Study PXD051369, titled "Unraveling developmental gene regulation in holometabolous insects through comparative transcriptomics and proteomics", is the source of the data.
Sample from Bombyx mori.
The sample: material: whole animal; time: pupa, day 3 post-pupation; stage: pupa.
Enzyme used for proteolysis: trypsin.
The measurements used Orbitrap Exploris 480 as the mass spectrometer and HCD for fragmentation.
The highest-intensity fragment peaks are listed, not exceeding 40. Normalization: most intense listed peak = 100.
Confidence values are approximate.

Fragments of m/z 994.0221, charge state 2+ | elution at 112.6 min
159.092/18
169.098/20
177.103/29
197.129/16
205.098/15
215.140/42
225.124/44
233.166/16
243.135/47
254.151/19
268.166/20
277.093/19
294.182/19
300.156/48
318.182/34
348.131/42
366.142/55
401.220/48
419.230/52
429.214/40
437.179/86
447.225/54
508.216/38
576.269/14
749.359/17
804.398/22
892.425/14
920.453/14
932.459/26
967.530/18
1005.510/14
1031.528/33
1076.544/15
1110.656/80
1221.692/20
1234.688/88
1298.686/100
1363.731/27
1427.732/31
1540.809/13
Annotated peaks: a(2) = 215.140; b(2)-H2O = 225.124; b(2) = 243.135; int. PAV = 268.166; y(2) = 294.182; b(3) = 300.156; int. LGF = 318.182; a(4) = 419.230; b(4)-H2O = 429.214; b(4) = 447.225; y(6) = 804.398; y(7) = 932.459; y(8)-CH4SO = 967.530; y(8) = 1031.528; y(11)-CH4SO = 1234.688; y(11) = 1298.686; y(12)-CH4SO = 1363.731; y(12) = 1427.732; y(13) = 1540.809
Top candidate: ELGFIEPAVVQSM(ox)YIFK, 99%
Calculated monoisotopic mass: 1986.0172 Da
Explained intensity: 55%
Bonds covered: 9 of 16
Order not fixed by the main ion series: E1-L2, P7-V9, S12-I15, F16-K17